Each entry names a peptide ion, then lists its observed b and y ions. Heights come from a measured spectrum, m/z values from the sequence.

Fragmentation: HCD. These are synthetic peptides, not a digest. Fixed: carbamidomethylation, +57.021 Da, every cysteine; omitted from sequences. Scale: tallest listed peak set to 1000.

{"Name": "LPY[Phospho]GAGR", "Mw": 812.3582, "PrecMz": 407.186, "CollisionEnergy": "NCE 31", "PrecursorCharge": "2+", "mz": [175.1190,211.1441,350.6443,360.1990,603.2286,700.2814], "intensity": [10,10,1000,70,130,140], "annotation": ["y_1","b_2","y_6 2+","y_4","y_5","y_6"]}

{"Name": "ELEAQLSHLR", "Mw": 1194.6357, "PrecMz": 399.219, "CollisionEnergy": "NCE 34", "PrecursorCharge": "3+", "mz": [175.1190,213.1346,243.1339,256.6506,288.2030,313.1927,377.2219,412.7405,425.2619,477.2618,512.2939,625.3780,753.4366,824.4737], "intensity": [340,190,70,210,320,130,40,90,330,30,1000,670,130,40], "annotation": ["y_1","y_3 2+","b_2","y_4 2+","y_2","y_5 2+","y_6 2+","y_7 2+","y_3","y_8 2+","y_4","y_5","y_6","y_7"]}

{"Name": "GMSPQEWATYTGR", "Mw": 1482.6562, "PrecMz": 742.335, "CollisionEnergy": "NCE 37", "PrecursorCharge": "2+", "mz": [175.1190,189.0692,232.1404,276.1013,333.1881,496.2514,597.2991,604.7884,668.3362,854.4155,983.4581,1111.5167,1208.5695,1295.6014], "intensity": [210,240,120,70,160,230,440,100,730,1000,790,280,370,80], "annotation": ["y_1","b_2","y_2","b_3","y_3","y_4","y_5","y_10 2+","y_6","y_7","y_8","y_9","y_10","y_11"]}